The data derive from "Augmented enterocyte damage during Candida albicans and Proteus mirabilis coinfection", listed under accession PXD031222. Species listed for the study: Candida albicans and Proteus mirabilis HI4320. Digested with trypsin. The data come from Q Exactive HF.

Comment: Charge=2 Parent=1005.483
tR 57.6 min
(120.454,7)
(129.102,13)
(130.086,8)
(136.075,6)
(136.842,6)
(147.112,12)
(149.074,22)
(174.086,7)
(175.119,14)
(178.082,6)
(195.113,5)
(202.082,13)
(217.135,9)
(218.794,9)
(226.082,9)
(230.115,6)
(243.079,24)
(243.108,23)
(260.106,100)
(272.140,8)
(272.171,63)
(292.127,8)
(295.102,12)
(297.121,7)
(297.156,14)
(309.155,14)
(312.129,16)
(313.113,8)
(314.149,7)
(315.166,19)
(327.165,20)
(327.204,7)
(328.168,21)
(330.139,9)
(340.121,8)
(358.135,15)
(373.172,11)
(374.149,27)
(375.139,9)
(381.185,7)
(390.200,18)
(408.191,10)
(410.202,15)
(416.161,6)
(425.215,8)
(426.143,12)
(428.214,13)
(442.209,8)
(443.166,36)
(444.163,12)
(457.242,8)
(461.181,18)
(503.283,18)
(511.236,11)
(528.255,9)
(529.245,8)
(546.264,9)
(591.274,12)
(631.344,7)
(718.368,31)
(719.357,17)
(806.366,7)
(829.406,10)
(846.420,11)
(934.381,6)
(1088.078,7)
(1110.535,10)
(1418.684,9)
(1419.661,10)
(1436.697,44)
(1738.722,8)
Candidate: MQNSLPTQTYQSQLNEK
How sure: 0.99
Modified residues: none
Molecular formula: C84H136N24O31S
Calculated monoisotopic mass: 2008.9524 Da
Bond coverage: 11 of 16
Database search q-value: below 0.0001
Species: Proteus mirabilis
Order not shown by the fragments: M1-Q2, P6-Q8, T9-Y10, N15-E16
Peak annotations: 147.112 y1 +K; 390.200 y3 +NE; 503.283 y4 +L; 631.344 y5 +Q; 718.368 y6 +S; 846.420 y7 +Q; 1110.535 y9 +TY; 1436.697 y12 +PTQ; 260.106 b2 +MQ; 374.149 b3 +N; 461.181 b4 +S; 129.102 y1-H2O; 130.086 y1-NH3; 373.172 y3-NH3; 829.406 y7-NH3; 1418.684 y12-H2O; 1419.661 y12-NH3; 243.079 b2-NH3; 443.166 b4-H2O; 444.163 b4-NH3; 174.086 int(NS-CO); 202.082 int(NS); 230.115 int(TQ); 243.108 int(QN); 292.127 int(YQ); 297.156 int(NSL-H2O); 309.155 int(PTQ-H2O); 312.129 int(QNS-H2O); 315.166 int(NSL); 327.165 int(PTQ); 330.139 int(QNS); 428.214 int(PTQT); 457.242 int(QSQL); 591.274 int(PTQTY); 136.075 immonium Y